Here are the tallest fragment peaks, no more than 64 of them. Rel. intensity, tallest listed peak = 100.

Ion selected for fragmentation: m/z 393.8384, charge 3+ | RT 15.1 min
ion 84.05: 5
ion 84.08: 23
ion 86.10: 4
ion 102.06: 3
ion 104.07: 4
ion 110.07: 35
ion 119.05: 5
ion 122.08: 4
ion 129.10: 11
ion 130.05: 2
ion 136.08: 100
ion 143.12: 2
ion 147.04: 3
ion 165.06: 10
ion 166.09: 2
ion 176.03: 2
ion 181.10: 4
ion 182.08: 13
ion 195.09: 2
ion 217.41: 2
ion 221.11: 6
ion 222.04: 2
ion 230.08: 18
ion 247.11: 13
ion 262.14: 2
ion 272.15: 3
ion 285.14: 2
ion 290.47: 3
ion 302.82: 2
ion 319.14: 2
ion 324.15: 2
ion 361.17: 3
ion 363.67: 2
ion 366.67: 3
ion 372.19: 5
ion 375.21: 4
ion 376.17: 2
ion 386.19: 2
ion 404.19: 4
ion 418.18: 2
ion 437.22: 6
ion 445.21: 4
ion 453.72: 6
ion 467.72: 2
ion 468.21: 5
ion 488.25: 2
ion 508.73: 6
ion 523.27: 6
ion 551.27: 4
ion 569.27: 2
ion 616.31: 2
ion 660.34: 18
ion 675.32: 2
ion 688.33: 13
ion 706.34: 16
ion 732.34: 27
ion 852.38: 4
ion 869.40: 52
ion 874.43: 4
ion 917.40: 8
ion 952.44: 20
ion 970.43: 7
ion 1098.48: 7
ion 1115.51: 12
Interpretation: YM(ox)HGERAHY
Certainty: 99%
Theoretical neutral mass: 1178.4927 Da | Explained intensity: 53% | Backbone bonds with an ion: 6 of 8 | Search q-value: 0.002 | Taxon: Homo sapiens | Observed mass: 1178.493 Da | Order not shown by the fragments: E5-A7
Identified fragments: 136.08 imm Y, 869.40 y7, 110.07 imm H, 732.34 y6, 952.44 y8-CH4SO, 182.08 y1, 247.11 b2-CH4SO, 508.73 y8 2+, 84.05 imm E-H2O, 852.38 y7-NH3, 290.47 y7 3+, 102.06 imm E, 366.67 y6 2+, 675.32 y5, 319.14 y2, 195.09 internal-HG

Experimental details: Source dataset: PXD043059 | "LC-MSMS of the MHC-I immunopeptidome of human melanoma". Sample organism: Homo sapiens. Experimental condition: extract: MHC class I immunoprecipitated peptides. Peptides analyzed as is, no protease digest. The spectra were recorded on orbitrap.